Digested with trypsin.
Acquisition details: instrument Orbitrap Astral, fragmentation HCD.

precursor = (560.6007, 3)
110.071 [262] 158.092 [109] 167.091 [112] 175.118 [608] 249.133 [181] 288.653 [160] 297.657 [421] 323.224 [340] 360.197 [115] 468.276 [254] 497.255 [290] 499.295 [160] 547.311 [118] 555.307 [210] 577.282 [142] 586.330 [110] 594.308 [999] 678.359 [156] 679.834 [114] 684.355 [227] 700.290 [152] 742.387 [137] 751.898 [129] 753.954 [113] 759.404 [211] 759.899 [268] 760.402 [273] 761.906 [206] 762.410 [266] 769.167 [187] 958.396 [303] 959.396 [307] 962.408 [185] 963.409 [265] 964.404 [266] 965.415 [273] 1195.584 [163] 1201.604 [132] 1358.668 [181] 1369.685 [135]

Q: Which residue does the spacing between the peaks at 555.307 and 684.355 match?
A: Observed 129.048, residue mass 129.043, matched to glutamate (E).

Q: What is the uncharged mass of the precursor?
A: Taking the proton mass 1.00728 off the m/z and then multiplying by 3 gives 1678.780 Da.

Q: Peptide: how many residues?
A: Length: 12 residues.

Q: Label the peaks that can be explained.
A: 175.118 (y1 +R); 360.197 (y3 +NA); 497.255 (y4 +H); 249.133 (y4^2); 594.308 (y5 +P); 297.657 (y5^2); 468.276 (b1 +[+304.2071]-Y); 555.307 (b2 +S); 684.355 (b3 +E); 158.092 (y1-NH3); 577.282 (y5-NH3); 110.071 (imm. H)

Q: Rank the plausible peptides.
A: [+304.2071]-YSETDADPHNAR
Estimated probability: 99%

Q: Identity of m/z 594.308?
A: At m/z 594.308 the ion is y5, which denotes the last 5 residues (PHNAR), charge 1+.

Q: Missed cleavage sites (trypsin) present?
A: No missed cleavages.

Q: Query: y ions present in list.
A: y1, y3, y4 and y5.

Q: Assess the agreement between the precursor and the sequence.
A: Since the calculated m/z is 560.6030, the error works out to -4.1 ppm.